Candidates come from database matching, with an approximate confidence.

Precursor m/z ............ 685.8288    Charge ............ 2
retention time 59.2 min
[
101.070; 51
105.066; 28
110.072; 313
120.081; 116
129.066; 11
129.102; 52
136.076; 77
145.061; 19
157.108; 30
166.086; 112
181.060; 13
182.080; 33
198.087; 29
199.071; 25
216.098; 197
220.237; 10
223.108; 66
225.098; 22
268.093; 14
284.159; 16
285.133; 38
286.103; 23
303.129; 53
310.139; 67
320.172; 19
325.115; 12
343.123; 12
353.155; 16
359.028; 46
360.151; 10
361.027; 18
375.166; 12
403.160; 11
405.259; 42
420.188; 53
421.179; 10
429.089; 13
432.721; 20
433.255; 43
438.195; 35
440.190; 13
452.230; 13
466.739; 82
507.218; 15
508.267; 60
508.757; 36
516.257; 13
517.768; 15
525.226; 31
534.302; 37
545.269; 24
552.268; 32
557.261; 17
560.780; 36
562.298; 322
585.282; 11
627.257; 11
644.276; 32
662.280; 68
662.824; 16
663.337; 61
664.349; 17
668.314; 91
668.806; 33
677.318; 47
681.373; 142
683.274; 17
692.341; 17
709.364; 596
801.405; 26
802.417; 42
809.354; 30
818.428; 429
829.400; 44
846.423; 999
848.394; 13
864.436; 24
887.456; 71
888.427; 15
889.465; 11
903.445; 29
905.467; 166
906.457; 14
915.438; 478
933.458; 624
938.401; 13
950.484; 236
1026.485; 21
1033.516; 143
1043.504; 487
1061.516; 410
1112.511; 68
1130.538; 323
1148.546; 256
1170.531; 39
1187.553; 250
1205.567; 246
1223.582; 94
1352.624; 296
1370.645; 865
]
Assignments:
* 166.09 = y1 +F
* 223.11 = y2 +G
* 310.14 = y3 +S
* 438.20 = y4 +Q
* 525.23 = y5 +S
* 809.35 = y7 +FH
* 938.40 = y8 +E
* 320.17 = b2 +RY
* 433.26 = b3 +I
* 562.30 = b4 +E
* 709.36 = b5 +F
* 846.42 = b6 +H
* 933.46 = b7 +S
* 1061.52 = b8 +Q
* 1148.55 = b9 +S
* 1205.57 = b10 +G
* 420.19 = y4-H2O
* 507.22 = y5-H2O
* 644.28 = y6-H2O
* 545.27 = b4-NH3
* 692.34 = b5-NH3
* 829.40 = b6-NH3
* 915.44 = b7-H2O
* 1043.50 = b8-H2O
* 1130.54 = b9-H2O
* 1187.55 = b10-H2O
* 405.26 = a3
* 534.30 = a4
* 681.37 = a5
* 818.43 = a6
* 905.47 = a7
* 1033.52 = a8
* 677.32 = precursor-NH3²⁺
* 1370.65 = precursor
* 145.06 = int. SG
* 198.09 = int. SQ-H2O
* 216.10 = int. SQ
* 225.10 = int. HS
* 285.13 = int. FH
* 303.13 = int. SQS
* 353.16 = int. HSQ
* 360.15 = int. SQSG
* 440.19 = int. HSQS
* 101.07 = imm. Q
* 110.07 = imm. H
* 120.08 = imm. F
* 136.08 = imm. Y
Plausible peptides:
1) RYIEFHSQSGF (confident, 99%)
PTMs: none
Theoretical neutral mass: 1369.6415 Da
Precursor error: +1.1 ppm
Share of listed intensity explained: 81%
Backbone bonds with an ion: 9 of 10
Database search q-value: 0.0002
Neutral mass: 1369.643 Da

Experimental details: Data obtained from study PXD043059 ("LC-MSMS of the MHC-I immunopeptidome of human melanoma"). Sample from Homo sapiens. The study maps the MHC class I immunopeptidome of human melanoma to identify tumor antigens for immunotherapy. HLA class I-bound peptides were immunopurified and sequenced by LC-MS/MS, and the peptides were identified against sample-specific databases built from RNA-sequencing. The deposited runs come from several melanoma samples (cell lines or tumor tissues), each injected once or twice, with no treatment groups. Experimental condition: extract: MHC class I immunoprecipitated peptides. Digestion protocol: none (no protease). Instrument | orbitrap.